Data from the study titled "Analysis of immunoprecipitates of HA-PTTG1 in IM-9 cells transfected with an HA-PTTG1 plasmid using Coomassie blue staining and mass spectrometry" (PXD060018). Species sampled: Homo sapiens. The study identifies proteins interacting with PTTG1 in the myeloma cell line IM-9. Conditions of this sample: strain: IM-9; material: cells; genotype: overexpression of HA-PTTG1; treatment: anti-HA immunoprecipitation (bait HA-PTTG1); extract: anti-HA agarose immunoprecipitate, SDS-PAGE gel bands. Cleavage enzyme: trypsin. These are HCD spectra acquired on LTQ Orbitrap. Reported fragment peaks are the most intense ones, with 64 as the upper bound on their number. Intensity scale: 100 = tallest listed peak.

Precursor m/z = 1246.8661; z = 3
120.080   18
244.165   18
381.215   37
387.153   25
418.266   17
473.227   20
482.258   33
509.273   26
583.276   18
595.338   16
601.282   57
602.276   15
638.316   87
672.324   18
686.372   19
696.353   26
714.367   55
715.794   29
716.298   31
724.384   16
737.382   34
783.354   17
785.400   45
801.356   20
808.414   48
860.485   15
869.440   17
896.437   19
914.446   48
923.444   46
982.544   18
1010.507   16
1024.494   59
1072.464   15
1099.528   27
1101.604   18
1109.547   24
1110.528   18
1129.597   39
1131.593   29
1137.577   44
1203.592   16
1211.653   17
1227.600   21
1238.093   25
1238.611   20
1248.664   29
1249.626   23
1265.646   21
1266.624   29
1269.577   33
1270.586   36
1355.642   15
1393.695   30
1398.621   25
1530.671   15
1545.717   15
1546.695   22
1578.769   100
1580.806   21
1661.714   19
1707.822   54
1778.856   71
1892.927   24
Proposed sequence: FENYGDKFAEN[+0.9840]DVIGC[+57.0215]FADFEC[+57.0215]GNDVELSFTK 0.25; else FENYGDKFAENDVIGC[+57.0215]FADFEC[+57.0215]GNDVELSFTK via the M+1 peak 0.20
Measured neutral mass: 3737.576 Da
Fragment annotation (first sequence):
120.08 imm F
482.26 y4
595.34 y5
716.30 b12++
724.38 y6
1072.46 b9
1109.55 y10
1269.58 y11
1270.59 y11 iso1
1398.62 y12
1545.72 y13